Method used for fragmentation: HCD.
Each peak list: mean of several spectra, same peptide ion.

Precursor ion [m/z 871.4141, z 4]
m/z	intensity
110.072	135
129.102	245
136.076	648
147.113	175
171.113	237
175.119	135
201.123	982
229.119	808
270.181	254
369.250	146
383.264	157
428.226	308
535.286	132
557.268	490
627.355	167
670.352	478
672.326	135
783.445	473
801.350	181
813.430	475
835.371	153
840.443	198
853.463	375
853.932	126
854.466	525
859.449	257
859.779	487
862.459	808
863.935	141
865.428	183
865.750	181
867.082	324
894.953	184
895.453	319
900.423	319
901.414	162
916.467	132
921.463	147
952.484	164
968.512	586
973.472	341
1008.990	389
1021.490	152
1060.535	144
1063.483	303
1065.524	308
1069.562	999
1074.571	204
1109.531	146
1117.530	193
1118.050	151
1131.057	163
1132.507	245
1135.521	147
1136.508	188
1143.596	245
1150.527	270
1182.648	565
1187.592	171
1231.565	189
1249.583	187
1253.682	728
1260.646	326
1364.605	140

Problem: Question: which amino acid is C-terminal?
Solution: K = lysine.

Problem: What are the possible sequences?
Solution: VEGQYSHVYSVDTDNYGDSIALTNALIESGHK
Probability: 99%

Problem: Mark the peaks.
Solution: 1069.562 y10, 201.123 a2, 229.119 b2, 1253.682 y12, 136.076 immonium Y, 968.512 y9, 1182.648 y11, 854.466 y8, 557.268 y5, 670.352 y6, 813.430 y16++, 783.445 y7, 895.453 y17++ isotope, 900.423 b8, 428.226 y4, 1063.483 b9, 1150.527 b10, 129.102 y1-H2O, 1132.507 b10-H2O, 1117.530 y21++, 1231.565 b11-H2O, 1249.583 b11, 894.953 y17++, 801.350 b7, 147.113 y1, 627.355 y12++, 901.414 b8 isotope, 1118.050 y21++ isotope, 1364.605 b12, 110.072 immonium H, 535.286 y10++

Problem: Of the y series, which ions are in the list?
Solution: y1, y4, y5, y6, y7, y8, y9, y10, y11, y12, y16, y17 and y21.

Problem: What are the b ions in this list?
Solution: b2, b7, b8, b9, b10, b11 and b12.